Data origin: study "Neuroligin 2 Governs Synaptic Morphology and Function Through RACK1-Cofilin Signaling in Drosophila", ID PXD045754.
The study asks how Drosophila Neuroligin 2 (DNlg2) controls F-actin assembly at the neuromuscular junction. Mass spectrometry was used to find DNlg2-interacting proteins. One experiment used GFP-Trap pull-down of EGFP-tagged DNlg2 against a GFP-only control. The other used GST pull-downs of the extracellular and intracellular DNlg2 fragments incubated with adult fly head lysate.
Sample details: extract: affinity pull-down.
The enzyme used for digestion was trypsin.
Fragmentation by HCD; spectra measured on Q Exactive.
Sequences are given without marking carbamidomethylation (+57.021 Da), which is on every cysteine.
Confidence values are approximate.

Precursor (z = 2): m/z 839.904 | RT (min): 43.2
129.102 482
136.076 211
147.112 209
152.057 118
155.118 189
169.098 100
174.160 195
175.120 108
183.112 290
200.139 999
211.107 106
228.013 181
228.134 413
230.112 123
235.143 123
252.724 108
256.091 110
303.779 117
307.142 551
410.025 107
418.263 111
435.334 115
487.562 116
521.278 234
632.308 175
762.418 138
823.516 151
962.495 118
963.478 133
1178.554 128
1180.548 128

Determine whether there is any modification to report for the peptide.
None to report.

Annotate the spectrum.
147.112 y1 +K | 307.142 y2 +C | 521.278 y4 +TI | 762.418 y6 +LQ | 962.495 y8 +AE | 1178.554 y10 +SE | 228.134 b2 +NL | 129.102 y1-18 | 632.308 y5-17 | 211.107 b2-17 | 200.139 a2 | 230.112 internal-QT

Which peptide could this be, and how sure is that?
NLSDASEAELQTICK, 99%

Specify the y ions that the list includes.
y1, y2, y4, y6, y8 and y10.

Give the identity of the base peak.
m/z 200.139 is assigned as a2, that is, the first 2 residues (NL), charge 1+, minus CO.

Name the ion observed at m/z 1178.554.
It is y10 at m/z 1178.554: the last 10 residues (SEAELQTICK), charge 1+.